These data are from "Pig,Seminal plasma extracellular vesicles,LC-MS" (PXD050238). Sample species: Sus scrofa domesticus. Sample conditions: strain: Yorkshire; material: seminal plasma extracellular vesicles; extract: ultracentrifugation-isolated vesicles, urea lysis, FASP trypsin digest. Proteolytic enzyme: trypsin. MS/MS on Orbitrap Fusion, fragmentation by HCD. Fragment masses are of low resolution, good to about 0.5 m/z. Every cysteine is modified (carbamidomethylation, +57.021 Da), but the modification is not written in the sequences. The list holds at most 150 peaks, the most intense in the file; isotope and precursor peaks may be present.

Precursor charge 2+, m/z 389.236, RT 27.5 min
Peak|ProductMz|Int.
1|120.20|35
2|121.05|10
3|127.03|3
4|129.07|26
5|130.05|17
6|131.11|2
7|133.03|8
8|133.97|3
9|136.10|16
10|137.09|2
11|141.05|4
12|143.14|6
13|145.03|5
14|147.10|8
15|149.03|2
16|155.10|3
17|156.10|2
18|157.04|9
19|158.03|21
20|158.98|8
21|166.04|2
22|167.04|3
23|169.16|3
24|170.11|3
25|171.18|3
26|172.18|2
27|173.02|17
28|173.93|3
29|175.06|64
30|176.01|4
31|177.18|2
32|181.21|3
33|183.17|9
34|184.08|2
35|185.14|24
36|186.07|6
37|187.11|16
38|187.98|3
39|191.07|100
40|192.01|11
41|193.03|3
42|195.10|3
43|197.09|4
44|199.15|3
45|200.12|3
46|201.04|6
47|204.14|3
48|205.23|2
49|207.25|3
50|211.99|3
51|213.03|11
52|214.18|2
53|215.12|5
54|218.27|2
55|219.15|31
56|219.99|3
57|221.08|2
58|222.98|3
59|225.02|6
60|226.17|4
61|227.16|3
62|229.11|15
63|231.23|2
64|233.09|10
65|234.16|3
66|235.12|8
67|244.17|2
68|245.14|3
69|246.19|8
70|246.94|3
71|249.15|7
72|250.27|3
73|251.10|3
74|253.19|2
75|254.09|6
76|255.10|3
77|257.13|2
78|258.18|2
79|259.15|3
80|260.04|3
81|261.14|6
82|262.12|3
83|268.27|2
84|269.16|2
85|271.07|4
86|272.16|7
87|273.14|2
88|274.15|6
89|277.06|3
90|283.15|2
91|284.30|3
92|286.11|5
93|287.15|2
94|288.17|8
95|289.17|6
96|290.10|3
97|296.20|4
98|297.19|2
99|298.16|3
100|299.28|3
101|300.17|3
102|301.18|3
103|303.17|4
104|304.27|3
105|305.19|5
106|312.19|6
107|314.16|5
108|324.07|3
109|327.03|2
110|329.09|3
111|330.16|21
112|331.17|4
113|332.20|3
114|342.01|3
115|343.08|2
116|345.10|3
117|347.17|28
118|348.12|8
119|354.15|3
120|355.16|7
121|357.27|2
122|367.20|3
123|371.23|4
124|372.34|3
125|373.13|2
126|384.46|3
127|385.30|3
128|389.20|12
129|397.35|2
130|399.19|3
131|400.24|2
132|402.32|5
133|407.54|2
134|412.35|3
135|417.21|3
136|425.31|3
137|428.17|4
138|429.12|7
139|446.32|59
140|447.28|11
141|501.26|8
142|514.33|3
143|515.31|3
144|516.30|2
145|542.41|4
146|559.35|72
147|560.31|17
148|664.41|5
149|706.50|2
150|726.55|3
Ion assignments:
m/z 191.07: a2+
m/z 559.35: y5+
m/z 175.06: y1+
m/z 446.32: y4+
m/z 120.20: imm F
m/z 219.15: b2+
m/z 347.17: y3+
m/z 330.16: y3-NH3+
m/z 560.31: y5+ 13C
m/z 229.11: y2-NH3+
m/z 447.28: y4+ 13C
m/z 157.04: y1-H2O+
m/z 246.19: y2+
m/z 314.16: b3-H2O+
m/z 514.33: b5-H2O+
Suggested sequence: AFLVTAR
Est. probability: 99%
Modifications: none; Molecular formula: C36H60N10O9; Theoretical neutral mass: 776.4545 Da; Explained intensity: 43%; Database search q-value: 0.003; From protein: Leucine rich repeat containing 16A (LRRC16A, A0A0B8S056); Residues: 53-59; Neutral mass: 776.457 Da